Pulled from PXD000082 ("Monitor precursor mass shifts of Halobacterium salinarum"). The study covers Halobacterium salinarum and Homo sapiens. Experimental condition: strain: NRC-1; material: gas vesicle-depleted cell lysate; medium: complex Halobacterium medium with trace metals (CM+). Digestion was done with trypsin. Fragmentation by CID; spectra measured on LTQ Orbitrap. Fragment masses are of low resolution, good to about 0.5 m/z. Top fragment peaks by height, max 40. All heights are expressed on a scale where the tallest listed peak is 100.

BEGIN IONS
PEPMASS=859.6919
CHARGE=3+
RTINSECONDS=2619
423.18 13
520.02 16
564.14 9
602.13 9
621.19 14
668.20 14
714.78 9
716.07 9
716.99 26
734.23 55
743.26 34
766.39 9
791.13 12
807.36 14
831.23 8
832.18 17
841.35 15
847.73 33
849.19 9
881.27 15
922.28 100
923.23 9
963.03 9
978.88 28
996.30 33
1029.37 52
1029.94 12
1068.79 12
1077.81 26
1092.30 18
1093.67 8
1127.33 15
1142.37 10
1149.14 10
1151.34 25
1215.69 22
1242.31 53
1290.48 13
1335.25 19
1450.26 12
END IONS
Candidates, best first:
1) LNYETLDDQGWDMDDDDLFEK 0.99
PTMs: none | Formula: C111H157N25O44S | Calculated monoisotopic mass: 2576.0537 Da | Mass error: +0.1 ppm | Share of listed intensity explained: 79% | Cleavages seen: 16 of 20 | Protein: Ferredoxin (fdx, P00216) | Protein positions: 7-27 | Species: Halobacterium salinarum | Cleavage: one end was not made by the enzyme
Annotated peaks: y3 423.18, b4 520.02, y9^2 564.14, b5 621.19, b11^2 668.20, y11^2 714.78, b6 734.23, y12^2 743.26, y6 766.39, b13^2 791.13, y13^2 807.36, b7-H2O 831.23, b7-NH3 832.18, b7 849.19, y7 881.27, y15^2 922.28, y16^2 978.88, y8 996.30, y17^2 1029.37, b18-H2O^2 1068.79, b18^2 1077.81, b9 1092.30, y18^2 1093.67, y9 1127.33, b19-H2O^2 1142.37, b19^2 1151.34, b20^2 1215.69, y10 1242.31